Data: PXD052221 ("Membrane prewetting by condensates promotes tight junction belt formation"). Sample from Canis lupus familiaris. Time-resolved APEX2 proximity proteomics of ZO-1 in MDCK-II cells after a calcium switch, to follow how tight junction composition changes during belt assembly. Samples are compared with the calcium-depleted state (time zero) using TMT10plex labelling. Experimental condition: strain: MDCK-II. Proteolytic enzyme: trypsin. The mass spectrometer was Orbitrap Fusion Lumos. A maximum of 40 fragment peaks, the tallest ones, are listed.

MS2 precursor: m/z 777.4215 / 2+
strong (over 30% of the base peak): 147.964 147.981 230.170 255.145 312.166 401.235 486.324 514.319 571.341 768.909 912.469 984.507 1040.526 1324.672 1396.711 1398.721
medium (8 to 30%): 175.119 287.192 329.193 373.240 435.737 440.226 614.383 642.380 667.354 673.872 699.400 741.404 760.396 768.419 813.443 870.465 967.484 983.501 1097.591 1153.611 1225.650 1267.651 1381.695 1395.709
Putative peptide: (tmt)-GNLGAGNGNLQGPR
Match confidence: 99%
Alternatives: n/a
Modifications: a TMT 6/10/11-plex tag on the N-terminus | Formula: C61[13C]4H109N22[15N]O21 | Monoisotopic mass: 1552.8273 Da | Precursor mass error: +0.7 ppm | Explained intensity: 72% | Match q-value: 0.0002 | Source protein: Matrin-3 (MATR3, A0A8C0S315) | Location: 374-387 | Precursor neutral mass: 1552.828 Da
Fragment annotation: 175.119: y1 | 230.170: intact tag | 255.145: y2-NH3 | 287.192: b1 | 312.166: y3-NH3 | 329.193: y3 | 373.240: a2 | 401.235: b2 | 440.226: y4-NH3 | 486.324: a3 | 514.319: b3 | 571.341: b4 | 614.383: a5 | 642.380: b5 | 667.354: y6-NH3 | 699.400: b6 | 741.404: y7 | 768.419: p-H2O(2+) | 768.909: p-NH3(2+) | 813.443: b7 | 870.465: b8 | 912.469: y9 | 967.484: b9-NH3 | 983.501: y10 | 984.507: b9 | 1040.526: y11 | 1097.591: b10 | 1153.611: y12 | 1225.650: b11 | 1267.651: y13